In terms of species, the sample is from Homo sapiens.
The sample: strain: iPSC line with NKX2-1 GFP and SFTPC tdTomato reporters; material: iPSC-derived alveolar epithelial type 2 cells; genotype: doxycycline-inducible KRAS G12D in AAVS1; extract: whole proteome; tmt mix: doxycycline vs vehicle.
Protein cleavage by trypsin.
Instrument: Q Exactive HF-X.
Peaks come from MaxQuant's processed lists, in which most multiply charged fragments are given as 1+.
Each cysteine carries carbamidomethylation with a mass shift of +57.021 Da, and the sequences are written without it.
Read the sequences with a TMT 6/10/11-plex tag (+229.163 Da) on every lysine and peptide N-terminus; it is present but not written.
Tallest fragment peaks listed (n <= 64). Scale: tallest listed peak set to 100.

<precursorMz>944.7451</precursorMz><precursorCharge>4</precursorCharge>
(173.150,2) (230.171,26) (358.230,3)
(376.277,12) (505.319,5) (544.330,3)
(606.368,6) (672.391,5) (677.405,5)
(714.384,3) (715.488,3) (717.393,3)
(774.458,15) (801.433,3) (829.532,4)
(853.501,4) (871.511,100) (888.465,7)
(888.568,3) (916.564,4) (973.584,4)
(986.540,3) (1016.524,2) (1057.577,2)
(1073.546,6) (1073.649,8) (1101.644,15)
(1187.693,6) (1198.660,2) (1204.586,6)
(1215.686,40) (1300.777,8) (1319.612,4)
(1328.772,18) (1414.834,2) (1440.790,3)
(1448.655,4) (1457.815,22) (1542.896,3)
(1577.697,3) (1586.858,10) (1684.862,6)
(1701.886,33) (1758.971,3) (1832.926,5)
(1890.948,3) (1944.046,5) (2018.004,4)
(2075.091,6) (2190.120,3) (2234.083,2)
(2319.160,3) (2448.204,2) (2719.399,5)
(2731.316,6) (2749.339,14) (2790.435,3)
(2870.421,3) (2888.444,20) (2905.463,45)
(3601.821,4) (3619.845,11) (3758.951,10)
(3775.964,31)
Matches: {"QKNSGQNLEEDMGQSEQKADPPATEK": 0.99}
PTMs: only the fixed ones
Calculated monoisotopic mass: 3774.9506 Da
Matched intensity: 85%
Bonds covered: 23 of 25
Source protein: GrpE protein homolog 1, mitochondrial (GRPEL1, Q9HAV7)
Assigned peaks: 871.511: y6; 2905.463: b20; 1215.686: b7; 1701.886: b11; 3775.964: precursor; 230.171: intact tag; 1457.815: b9; 2888.444: b20-NH3; 1328.772: b8; 774.458: y5; 1101.644: b6; 376.277: y1; 1586.858: b10; 1300.777: a8; 1073.649: a6; 1684.862: b11-NH3; 606.368: y3; 1187.693: a7; 2075.091: y15; 677.405: y4; 1832.926: b12; 2719.399: b18; 672.391: int(QKAD); 1944.046: y14; 505.319: y2; 829.532: b3; 2018.004: b14; 916.564: b4; 853.501: y6-H2O; 973.584: b5; 544.330: int(KAD); 2190.120: y16; 2319.160: y17; 986.540: y7; 358.230: b1; 2790.435: b19; 715.488: b2; 1758.971: y12; 1440.790: b9-NH3; 1542.896: y10; 888.568: a4; 1414.834: y9; 1057.577: y8; 1198.660: b7-NH3; 2448.204: y18; 2234.083: b16